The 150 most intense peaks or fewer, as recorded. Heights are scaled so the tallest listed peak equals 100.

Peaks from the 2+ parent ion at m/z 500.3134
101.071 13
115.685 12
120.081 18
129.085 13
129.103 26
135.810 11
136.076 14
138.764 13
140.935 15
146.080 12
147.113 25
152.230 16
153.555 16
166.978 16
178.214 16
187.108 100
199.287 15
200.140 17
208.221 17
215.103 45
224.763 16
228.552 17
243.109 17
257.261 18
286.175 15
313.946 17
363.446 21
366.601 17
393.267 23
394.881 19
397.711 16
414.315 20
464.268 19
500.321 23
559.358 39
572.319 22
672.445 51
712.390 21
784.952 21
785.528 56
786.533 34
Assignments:
147.113: y1
559.358: y5
672.445: y6
785.528: y7
393.267: y7++
215.103: b2
129.103: y1-H2O
187.108: a2
786.533: y7 13C
Proposed sequence: DVLINLGKK (confident)
Formula: C45H82N12O13
Stretches of unproven order: D1-V2, N5-K8

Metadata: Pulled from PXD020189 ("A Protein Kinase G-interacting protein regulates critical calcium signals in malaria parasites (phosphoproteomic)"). organism=Plasmodium berghei ANKA. The study examines how the cGMP-dependent protein kinase PKG controls calcium signals in malaria parasites through its partner protein ICM1. Phosphoproteomic analysis in Plasmodium berghei gametocytes maps a densely phosphorylated ICM1 region whose phosphorylation depends on PKG activity. Digestion protease: trypsin. Data were collected on Orbitrap Fusion Lumos.